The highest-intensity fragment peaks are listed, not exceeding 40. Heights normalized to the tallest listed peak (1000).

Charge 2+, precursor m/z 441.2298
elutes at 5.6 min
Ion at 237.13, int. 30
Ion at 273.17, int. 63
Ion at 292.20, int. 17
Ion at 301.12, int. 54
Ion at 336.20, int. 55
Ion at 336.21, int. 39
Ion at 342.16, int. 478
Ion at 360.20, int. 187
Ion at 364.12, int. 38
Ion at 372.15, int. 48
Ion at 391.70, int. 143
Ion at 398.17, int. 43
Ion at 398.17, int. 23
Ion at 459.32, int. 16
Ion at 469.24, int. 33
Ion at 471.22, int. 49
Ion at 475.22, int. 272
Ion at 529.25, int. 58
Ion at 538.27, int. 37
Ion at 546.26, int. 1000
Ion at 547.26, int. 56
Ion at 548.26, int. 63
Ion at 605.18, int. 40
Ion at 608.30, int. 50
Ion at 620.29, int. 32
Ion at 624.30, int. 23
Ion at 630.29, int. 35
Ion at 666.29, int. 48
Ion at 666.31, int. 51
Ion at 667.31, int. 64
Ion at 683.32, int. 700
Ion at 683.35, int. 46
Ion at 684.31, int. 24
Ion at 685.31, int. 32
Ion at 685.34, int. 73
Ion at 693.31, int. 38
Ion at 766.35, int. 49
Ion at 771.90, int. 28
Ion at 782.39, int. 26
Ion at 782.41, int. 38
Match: VVHADNAR
Conf.: very strong
PTMs: none
Molecular formula: C36H60N14O12
Calculated mass: 880.4515 Da
Cleavages seen: 5 of 7
Protein match: Pre-mRNA-splicing factor ATP-dependent RNA helicase DHX16 (DHX16, O60231)
Location: 861-868
Observed mass: 880.445 Da
Residues the ladder does not order: N6-R8
Fragment ions:
Ion at 237.13, int. 30 = int. VH
Ion at 273.17, int. 63 = ?
Ion at 292.20, int. 17 = ?
Ion at 301.12, int. 54 = ?
Ion at 336.20, int. 55 = b3
Ion at 336.21, int. 39 = ?
Ion at 342.16, int. 478 = y6^2+
Ion at 360.20, int. 187 = y3
Ion at 364.12, int. 38 = ?
Ion at 372.15, int. 48 = int. ADNA
Ion at 391.70, int. 143 = y7^2+
Ion at 398.17, int. 43 = ?
Ion at 398.17, int. 23 = ?
Ion at 459.32, int. 16 = ?
Ion at 469.24, int. 33 = ?
Ion at 471.22, int. 49 = ?
Ion at 475.22, int. 272 = y4
Ion at 529.25, int. 58 = ?
Ion at 538.27, int. 37 = ?
Ion at 546.26, int. 1000 = y5
Ion at 547.26, int. 56 = ?
Ion at 548.26, int. 63 = ?
Ion at 605.18, int. 40 = ?
Ion at 608.30, int. 50 = ?
Ion at 620.29, int. 32 = ?
Ion at 624.30, int. 23 = ?
Ion at 630.29, int. 35 = ?
Ion at 666.29, int. 48 = y6-NH3
Ion at 666.31, int. 51 = ?
Ion at 667.31, int. 64 = ?
Ion at 683.32, int. 700 = y6
Ion at 683.35, int. 46 = ?
Ion at 684.31, int. 24 = ?
Ion at 685.31, int. 32 = ?
Ion at 685.34, int. 73 = ?
Ion at 693.31, int. 38 = ?
Ion at 766.35, int. 49 = ?
Ion at 771.90, int. 28 = ?
Ion at 782.39, int. 26 = y7
Ion at 782.41, int. 38 = ?

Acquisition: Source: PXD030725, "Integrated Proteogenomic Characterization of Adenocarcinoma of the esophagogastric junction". organism=Homo sapiens. The proteins had been digested by trypsin. The instrument was autoflex.